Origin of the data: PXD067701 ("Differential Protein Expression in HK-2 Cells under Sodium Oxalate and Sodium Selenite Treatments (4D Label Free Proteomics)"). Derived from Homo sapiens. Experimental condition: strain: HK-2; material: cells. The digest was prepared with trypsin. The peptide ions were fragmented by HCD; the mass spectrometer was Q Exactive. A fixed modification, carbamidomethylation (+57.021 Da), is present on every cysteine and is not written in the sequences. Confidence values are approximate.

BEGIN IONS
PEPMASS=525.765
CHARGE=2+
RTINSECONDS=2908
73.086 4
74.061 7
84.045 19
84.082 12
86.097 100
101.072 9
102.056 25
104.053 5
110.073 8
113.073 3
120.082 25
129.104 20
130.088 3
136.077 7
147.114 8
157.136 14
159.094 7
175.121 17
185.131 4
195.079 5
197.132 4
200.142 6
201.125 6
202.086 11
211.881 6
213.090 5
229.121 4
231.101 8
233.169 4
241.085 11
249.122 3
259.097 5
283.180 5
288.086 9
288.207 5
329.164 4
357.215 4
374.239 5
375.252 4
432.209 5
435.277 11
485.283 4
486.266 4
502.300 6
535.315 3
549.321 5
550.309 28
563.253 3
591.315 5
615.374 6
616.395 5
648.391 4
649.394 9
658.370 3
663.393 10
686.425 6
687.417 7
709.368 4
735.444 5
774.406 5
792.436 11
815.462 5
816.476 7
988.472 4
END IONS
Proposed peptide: EEEIDFLR, probability 99%
PTMs: none
Elemental formula: C46H71N11O17
Bonds covered: 6 of 7
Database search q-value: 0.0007
Protein: Eukaryotic translation initiation factor 3 subunit L (EIF3L, Q9Y262)
Residues: 209-216
Peak annotations:
84.045: Imm-E-H2O
86.097: Imm-L/I
102.056: a1
120.082: Imm-F
175.121: y1
201.125: int. ID-CO
229.121: int. ID
231.101: a2
241.085: b2-H2O
259.097: b2
288.207: y2
435.277: y3
550.309: y4
663.393: y5
792.436: y6